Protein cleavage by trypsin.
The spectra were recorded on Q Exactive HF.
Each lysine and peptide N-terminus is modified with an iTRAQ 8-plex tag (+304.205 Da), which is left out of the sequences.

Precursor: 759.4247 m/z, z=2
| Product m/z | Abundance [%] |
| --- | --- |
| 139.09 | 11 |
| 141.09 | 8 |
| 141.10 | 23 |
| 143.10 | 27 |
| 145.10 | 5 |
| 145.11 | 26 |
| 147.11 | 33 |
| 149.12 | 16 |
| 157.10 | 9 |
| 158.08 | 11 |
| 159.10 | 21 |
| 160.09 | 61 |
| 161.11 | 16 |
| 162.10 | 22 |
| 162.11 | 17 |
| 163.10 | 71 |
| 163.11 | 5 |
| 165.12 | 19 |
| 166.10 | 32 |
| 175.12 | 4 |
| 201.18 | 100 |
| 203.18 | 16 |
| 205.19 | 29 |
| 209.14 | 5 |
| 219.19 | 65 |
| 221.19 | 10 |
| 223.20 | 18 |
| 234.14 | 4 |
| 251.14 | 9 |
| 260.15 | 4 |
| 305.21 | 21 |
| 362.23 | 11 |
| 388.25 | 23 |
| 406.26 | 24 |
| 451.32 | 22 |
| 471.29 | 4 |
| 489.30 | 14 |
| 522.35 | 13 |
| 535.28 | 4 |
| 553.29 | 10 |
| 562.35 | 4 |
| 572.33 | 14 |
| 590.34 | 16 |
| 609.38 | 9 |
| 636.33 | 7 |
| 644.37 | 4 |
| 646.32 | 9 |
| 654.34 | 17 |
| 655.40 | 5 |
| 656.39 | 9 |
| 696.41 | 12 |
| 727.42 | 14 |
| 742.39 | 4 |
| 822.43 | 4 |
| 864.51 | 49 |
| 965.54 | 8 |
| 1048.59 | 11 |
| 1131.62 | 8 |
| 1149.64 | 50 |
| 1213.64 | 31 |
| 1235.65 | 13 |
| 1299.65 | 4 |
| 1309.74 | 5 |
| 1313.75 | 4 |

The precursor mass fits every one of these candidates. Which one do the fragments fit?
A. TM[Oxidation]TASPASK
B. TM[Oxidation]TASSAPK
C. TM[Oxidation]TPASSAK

Answer: C, TM[Oxidation]TPASSAK. Matched b and y ions: 7 for A, 6 for B and 10 for C.

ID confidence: firm, 99%
Fragment matches:
305.21: cleaved tag
406.26: b1
451.32: y1
489.30: b2-64
522.35: y2
535.28: b2-18
553.29: b2
590.34: b3-64
609.38: y3
636.33: b3-18
654.34: b3
696.41: y4
727.42: precursor-64^2+
822.43: b5
864.51: y6
965.54: y7
1048.59: y8-64